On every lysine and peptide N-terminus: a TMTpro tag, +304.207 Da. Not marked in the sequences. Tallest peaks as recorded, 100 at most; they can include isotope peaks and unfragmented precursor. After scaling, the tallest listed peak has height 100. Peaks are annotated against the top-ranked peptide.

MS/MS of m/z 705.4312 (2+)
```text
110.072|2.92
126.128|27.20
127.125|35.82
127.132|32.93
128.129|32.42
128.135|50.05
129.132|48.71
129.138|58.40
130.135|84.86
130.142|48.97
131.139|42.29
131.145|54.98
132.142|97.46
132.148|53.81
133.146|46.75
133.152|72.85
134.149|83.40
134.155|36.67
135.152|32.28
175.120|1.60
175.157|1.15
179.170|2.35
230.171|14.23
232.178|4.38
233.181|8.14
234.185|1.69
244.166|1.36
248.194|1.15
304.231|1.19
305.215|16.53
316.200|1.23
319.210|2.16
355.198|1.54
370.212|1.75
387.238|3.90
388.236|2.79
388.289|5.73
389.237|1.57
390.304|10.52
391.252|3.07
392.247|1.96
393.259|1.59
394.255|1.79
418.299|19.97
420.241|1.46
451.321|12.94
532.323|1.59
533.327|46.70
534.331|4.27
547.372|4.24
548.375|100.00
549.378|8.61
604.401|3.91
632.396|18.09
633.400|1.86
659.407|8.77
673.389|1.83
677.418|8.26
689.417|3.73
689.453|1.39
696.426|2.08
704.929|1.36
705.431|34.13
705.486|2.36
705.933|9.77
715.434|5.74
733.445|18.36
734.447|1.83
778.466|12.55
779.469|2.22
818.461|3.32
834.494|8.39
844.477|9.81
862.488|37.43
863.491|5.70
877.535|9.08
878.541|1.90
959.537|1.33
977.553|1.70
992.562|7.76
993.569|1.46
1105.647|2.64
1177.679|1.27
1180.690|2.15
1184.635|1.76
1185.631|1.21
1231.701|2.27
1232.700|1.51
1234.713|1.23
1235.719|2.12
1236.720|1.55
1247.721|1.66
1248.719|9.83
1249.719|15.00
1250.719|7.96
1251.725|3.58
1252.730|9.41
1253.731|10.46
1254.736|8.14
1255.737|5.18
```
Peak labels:
451.321,y1
548.375,y2
677.418,y3
778.466,y4
877.535,y5
992.562,y6
418.299,b1
533.327,b2
632.396,b3
733.445,b4
862.488,b5
959.537,b6
659.407,y3-H2O
715.434,b4-H2O
844.477,b5-H2O
390.304,a1
604.401,a3
834.494,a5
696.426,p-H2O^2
705.431,p^2
305.215,cleaved tag
126.128,tag reporter
127.125,tag reporter
127.132,tag reporter
128.129,tag reporter
128.135,tag reporter
129.132,tag reporter
129.138,tag reporter
130.135,tag reporter
130.142,tag reporter
131.139,tag reporter
131.145,tag reporter
132.142,tag reporter
132.148,tag reporter
133.146,tag reporter
133.152,tag reporter
134.149,tag reporter
134.155,tag reporter
135.152,tag reporter
534.331,b2 isotope
549.378,y2 isotope
633.400,b3 isotope
705.933,p^2 isotope
734.447,b4 isotope
779.469,y4 isotope
863.491,b5 isotope
878.541,y5 isotope
993.569,y6 isotope
Candidates, best first: {"LDVTEPK": 0.99}
Modifications: only the fixed ones
Elemental formula: C51[13C]14H110N10[15N]4O19
Monoisotopic mass: 1408.8423 Da
From protein: Obscurin (Obscn, A2AAJ9)
Neutral mass: 1408.848 Da
Stretches of unproven order: none

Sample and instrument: Material from Mus musculus was analysed. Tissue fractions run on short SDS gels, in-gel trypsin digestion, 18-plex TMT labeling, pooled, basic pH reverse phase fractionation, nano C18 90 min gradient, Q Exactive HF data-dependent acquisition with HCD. Proteins were subjected to digestion with trypsin. Fragmentation by HCD; spectra measured on Q Exactive HF.